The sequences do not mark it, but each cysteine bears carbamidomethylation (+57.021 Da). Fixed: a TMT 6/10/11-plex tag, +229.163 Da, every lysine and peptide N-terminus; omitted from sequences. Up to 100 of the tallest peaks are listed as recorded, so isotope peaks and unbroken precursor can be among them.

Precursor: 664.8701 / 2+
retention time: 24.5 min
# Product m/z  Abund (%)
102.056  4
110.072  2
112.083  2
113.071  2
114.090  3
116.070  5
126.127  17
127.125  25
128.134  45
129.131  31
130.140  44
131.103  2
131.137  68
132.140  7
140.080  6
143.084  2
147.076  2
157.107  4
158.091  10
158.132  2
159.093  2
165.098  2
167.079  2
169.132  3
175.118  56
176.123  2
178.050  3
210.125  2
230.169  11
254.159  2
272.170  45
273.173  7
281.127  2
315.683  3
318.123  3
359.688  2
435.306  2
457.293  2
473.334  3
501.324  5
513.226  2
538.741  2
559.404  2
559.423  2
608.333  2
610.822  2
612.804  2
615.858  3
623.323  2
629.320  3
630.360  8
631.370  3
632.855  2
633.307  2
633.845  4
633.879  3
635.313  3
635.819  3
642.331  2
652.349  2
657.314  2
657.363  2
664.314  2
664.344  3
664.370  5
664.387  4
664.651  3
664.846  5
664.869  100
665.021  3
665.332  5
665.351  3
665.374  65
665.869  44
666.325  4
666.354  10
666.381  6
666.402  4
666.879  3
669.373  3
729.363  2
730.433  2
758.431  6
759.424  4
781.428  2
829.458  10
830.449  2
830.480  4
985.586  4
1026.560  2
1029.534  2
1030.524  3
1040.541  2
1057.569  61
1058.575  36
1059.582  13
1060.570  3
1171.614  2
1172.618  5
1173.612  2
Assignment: ATVEQAIDPR
Chance of being right: 90%
Chemical formula: C54[13C]4H98N15[15N]O19
Theoretical neutral mass: 1327.7299 Da
Intensity explained: 66%
Bond coverage: 6 of 9
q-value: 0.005
Residues the ladder does not order: A1-V3, I7-D8
Peaks accounted for: 102.056 imm. E | 126.127 reporter | 127.125 reporter | 128.134 reporter | 129.131 reporter | 130.140 reporter | 131.137 reporter | 132.140 reporter iso1 | 157.107 y(1)-H2O | 158.091 y(1)-NH3 | 159.093 y(1)-NH3 iso1 | 175.118 y(1) | 176.123 y(1) iso1 | 230.169 whole tag | 254.159 y(2)-H2O | 272.170 y(2) | 273.173 y(2) iso1 | 473.334 a(3) | 501.324 b(3) | 630.360 b(4) | 664.869 prec²⁺ | 758.431 b(5) | 829.458 b(6) | 1040.541 b(8)-NH3 | 1057.569 b(8) | 1058.575 b(8) iso1 | 1059.582 b(8) iso2

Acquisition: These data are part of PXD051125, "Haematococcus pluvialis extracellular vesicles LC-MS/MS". Sample details: organism: Haematococcus pluvialis; material: extracellular vesicles from culture medium; treatment: high light (350 µmol/m2/s) and sodium acetate (45 mM) stress; extract: exosome protein extraction kit, tryptic peptides; method: TMT labelling, HPLC fractionation, LC-MS/MS. The enzyme used for digestion was trypsin.